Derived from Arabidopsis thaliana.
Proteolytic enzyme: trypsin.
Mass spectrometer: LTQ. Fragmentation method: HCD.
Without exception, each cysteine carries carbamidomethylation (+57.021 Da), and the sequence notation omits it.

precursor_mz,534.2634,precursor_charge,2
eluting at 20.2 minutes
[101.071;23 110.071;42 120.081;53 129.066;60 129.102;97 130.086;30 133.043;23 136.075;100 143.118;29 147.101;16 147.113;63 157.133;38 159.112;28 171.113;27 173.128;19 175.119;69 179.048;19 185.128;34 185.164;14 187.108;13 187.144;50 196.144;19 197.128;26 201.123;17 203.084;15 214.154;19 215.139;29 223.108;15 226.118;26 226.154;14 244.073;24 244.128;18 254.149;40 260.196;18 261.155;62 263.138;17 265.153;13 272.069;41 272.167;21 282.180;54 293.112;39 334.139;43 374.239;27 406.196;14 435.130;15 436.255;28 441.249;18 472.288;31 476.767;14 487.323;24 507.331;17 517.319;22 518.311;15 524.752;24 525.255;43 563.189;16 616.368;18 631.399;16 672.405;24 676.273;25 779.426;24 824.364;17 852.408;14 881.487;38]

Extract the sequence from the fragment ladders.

The precursor ion (m/z 534.2634, charge 2+) has a neutral mass of 1066.512 Da.

y ladder as read from the C-terminus, with water plus a proton (19.018) as the base:
y1 147.113: +128.095 = K
y2 261.155: +114.042 = N
y3 374.239: +113.084 = L/I
y4 487.323: +113.084 = L/I
y5 616.368: +129.045 = E
y6 779.426: +163.058 = Y
From the last y ion to the intact peptide (MH+): 288.09 = a gap (could be C(+57.02) + Q, in either order)

Putting the steps together: (288.09 Da)YELLNK. This is not a full sequence. Any L could be I.

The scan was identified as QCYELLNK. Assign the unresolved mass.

288.09: QC(cam), 288.089 by calculation
Peptide mass: 1066.512 Da (calculated).

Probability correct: 99%
Marked peaks: a1 (101.071); y1-H2O (129.102); y1-NH3 (130.086); C(cam) immonium (133.043); Y immonium (136.075); y1 (147.113); y2-NH3 (244.128); y2 (261.155); b2-NH3 (272.069); y3 (374.239); internal-YEL (406.196); b3-NH3 (435.130); y4 (487.323); precursor-H2O 2+ (525.255); b4-H2O (563.189); y5 (616.368); b5-H2O (676.273); y6 (779.426)